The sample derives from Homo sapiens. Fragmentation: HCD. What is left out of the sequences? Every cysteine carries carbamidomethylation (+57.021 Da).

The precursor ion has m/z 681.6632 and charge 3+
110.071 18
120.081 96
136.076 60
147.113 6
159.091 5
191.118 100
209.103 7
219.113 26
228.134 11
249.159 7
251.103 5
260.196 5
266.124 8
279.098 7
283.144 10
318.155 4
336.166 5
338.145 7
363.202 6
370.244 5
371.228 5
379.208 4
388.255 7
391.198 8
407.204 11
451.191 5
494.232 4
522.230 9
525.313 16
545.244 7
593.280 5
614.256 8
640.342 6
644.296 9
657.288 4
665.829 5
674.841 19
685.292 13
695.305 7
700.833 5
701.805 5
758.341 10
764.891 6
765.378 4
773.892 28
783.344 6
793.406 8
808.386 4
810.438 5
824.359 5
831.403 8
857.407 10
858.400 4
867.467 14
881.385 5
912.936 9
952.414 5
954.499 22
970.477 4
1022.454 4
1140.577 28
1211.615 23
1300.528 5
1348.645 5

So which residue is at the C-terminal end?
K, that is, lysine.

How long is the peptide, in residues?
The peptide is 18 residues long.

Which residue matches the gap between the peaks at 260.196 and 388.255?
Spacing 128.059 -> glutamine (Q), residue mass 128.059.

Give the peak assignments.
191.118,a2
120.081,immonium F
136.076,immonium Y
1140.577,y10
773.892,y14^2
219.113,b2
1211.615,y11
954.499,y9
674.841,y12^2
110.071,immonium H
525.313,y4
867.467,y8
228.134,int. GGL
407.204,int. PTHA
912.936,y16^2
266.124,int. HQ
831.403,y15^2
279.098,int. YD
695.305,b6
388.255,y3
209.103,int. HA
545.244,b9^2
764.891,y14-H2O^2
147.113,y1
640.342,y5
251.103,int. YD-CO
593.280,int. PTHAW
810.438,y7
370.244,y3-H2O
260.196,y2
451.191,int. DPTH
336.166,int. PTH
371.228,y3-NH3
159.091,immonium W
665.829,y12-H2O^2
379.208,int. HQL
765.378,y14-NH3^2
494.232,int. LDHQ
318.155,int. PTH-H2O

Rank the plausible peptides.
AFYDPTHAWSGGLDHQLK - 0.99

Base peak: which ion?
For m/z 191.118, the assignment is a2: the first 2 residues (AF), charge 1+, minus CO.

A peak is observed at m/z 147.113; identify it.
That's y1 at m/z 147.113, in other words the last residue (K), charge 1+.